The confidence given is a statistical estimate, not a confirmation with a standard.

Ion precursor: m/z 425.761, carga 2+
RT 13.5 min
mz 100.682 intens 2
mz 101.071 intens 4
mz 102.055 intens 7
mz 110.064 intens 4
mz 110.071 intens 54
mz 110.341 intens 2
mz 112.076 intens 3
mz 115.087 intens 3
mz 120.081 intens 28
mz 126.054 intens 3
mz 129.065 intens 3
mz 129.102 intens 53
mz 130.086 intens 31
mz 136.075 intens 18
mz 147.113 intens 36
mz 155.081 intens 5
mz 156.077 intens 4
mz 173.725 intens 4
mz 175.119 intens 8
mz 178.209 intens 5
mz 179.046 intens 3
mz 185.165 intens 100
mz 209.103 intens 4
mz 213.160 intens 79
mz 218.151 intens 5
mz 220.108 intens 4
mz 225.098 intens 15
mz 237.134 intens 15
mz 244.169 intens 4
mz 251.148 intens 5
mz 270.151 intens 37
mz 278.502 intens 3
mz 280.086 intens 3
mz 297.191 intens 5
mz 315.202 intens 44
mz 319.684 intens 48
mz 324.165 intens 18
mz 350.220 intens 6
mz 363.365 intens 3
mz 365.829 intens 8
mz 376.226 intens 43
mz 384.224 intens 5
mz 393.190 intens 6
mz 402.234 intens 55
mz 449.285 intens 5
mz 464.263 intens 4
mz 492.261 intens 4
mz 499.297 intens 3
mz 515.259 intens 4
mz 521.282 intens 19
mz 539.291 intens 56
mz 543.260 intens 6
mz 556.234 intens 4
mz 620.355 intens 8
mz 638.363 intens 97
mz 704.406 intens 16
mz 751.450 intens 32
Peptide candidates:
#1 VLVHSPAK (confident)
Modifications: none
Theoretical neutral mass: 849.5072 Da
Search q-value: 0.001
Peak assignments: [(110.07, "immonium H"), (129.10, "y1-H2O"), (130.09, "y1-NH3"), (147.11, "y1"), (185.17, "a2"), (213.16, "b2"), (218.15, "y2"), (225.10, "HS internal"), (237.13, "VH internal"), (270.15, "y5^2"), (297.19, "y3-H2O"), (315.20, "y3"), (319.68, "y6^2"), (324.17, "VHS internal"), (350.22, "LVH internal"), (376.23, "y7^2"), (384.22, "y4-H2O"), (393.19, "HSPA internal"), (402.23, "y4"), (449.29, "b4"), (521.28, "y5-H2O"), (539.29, "y5"), (620.36, "y6-H2O"), (638.36, "y6"), (704.41, "b7"), (751.45, "y7")]

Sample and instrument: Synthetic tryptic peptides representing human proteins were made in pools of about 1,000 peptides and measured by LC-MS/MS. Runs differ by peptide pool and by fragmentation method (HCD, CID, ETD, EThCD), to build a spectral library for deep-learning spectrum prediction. Experimental condition: run type: standard; material: synthetic tryptic peptide pool. The instrument in this experiment was Orbitrap Fusion ETD; ions were fragmented by HCD. No biological sample was used; the peptides were synthesised.